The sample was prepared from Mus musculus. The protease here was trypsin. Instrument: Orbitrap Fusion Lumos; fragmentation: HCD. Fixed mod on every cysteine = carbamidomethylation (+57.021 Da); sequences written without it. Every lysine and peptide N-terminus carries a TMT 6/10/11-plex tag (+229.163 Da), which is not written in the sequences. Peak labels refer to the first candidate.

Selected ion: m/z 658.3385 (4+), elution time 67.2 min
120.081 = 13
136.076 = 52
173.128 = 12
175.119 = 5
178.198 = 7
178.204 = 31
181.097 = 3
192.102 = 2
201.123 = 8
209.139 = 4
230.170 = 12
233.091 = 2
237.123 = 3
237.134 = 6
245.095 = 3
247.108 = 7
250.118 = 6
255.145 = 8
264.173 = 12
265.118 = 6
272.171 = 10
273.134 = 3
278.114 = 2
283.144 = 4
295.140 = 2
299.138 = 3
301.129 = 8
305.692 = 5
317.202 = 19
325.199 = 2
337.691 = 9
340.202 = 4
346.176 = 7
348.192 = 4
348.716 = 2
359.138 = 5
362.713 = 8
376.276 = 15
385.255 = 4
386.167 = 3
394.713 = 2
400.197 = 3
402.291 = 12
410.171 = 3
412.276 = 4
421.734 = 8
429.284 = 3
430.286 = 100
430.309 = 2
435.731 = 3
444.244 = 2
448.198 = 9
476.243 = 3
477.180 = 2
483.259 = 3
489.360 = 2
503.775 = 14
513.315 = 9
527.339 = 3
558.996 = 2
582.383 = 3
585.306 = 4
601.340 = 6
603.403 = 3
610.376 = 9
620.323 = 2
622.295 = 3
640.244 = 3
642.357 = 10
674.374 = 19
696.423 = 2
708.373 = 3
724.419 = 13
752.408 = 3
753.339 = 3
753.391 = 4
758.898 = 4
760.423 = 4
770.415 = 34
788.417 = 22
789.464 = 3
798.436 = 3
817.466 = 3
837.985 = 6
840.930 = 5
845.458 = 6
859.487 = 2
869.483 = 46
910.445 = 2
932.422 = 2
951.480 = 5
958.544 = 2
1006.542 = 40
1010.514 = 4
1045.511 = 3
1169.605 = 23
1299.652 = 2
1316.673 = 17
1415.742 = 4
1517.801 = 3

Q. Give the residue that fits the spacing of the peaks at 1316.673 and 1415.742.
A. The gap is 99.069, which matches valine (V), residue mass 99.068.

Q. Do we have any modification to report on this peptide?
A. Yes, this peptide carries oxidation on M4.

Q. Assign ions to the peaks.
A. 175.119 (y1 +R); 272.171 (y2 +P); 385.255 (y3 +L); 513.315 (y4 +Q); 642.357 (y5 +E); 770.415 (y6 +Q); 869.483 (y7 +V); 1006.542 (y8 +H); 503.775 (y8++); 1169.605 (y9 +Y); 585.306 (y9++); 1316.673 (y10 +F); 1415.742 (y11 +V); 708.373 (y11++); 758.898 (y12++ +T); 317.202 (b1 +S); 430.286 (b2 +L); 527.339 (b3 +P); 674.374 (b4 +M(ox)); 788.417 (b5 +N); 951.480 (b6 +Y); 255.145 (y2-NH3); 752.408 (y6-H2O); 753.391 (y6-NH3); 1299.652 (y10-NH3); 412.276 (b2-H2O); 610.376 (b4-CH4SO); 724.419 (b5-CH4SO); 402.291 (a2); 760.423 (a5); 173.128 (int(TV-CO)); 201.123 (int(TV)); 209.139 (int(HV-CO)); 237.123 (int(YT-CO)); 237.134 (int(HV)); 245.095 (int(PM(ox))); 247.108 (int(YT-H2O)); 250.118 (int(NY-CO)); 265.118 (int(YT)); 273.134 (int(YH-CO)); 278.114 (int(NY)); 301.129 (int(YH)); 348.192 (int(TVF)); 359.138 (int(PM(ox)N)); 386.167 (int(QEQ)); 400.197 (int(YHV)); 448.198 (int(FYH)); 120.081 (imm F); 136.076 (imm Y); 230.170 (intact tag)

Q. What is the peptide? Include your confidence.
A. SLPM(ox)NYYTVFYHVQEQLPR, 99%

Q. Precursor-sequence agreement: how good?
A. Taking 658.3373 as the calculated m/z, the error equals +1.8 ppm.

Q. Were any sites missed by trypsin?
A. The peptide contains none.

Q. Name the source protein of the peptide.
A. 2-hydroxyacyl-CoA lyase 1 (Hacl1, Q9QXE0), residues 375 to 393.